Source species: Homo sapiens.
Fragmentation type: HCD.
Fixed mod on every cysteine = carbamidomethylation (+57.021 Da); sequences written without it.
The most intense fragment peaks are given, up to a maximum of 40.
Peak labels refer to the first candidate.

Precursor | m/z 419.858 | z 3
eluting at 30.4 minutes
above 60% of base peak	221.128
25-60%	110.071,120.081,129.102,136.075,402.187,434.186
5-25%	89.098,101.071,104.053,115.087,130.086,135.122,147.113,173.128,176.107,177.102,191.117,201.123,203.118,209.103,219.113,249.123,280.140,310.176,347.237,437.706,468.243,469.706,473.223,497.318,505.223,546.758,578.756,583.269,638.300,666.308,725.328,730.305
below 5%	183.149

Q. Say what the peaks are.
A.
147.11 → y1+
310.18 → y2+
468.24 → y4+
583.27 → y5+
730.31 → y6+
434.19 → y7++
469.71 → y8++
505.22 → y9++
578.76 → y10++
249.12 → b2+
129.10 → y1-H2O+
130.09 → y1-NH3+
666.31 → y6-CH4SO+
402.19 → y7-CH4SO++
437.71 → y8-CH4SO++
473.22 → y9-CH4SO++
546.76 → y10-CH4SO++
221.13 → a2+
191.12 → internal FA-CO
209.10 → internal AH
219.11 → internal FA
280.14 → internal AAH
104.05 → imm(M)
110.07 → imm(H)
120.08 → imm(F)
136.08 → imm(Y)

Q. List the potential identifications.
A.
  TFAAHM(+15.99)DGTYK (firm)

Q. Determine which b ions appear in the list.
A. b2.

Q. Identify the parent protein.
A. Transmembrane emp24 domain-containing protein 2 (TMED2, Q15363), residues 81 to 91.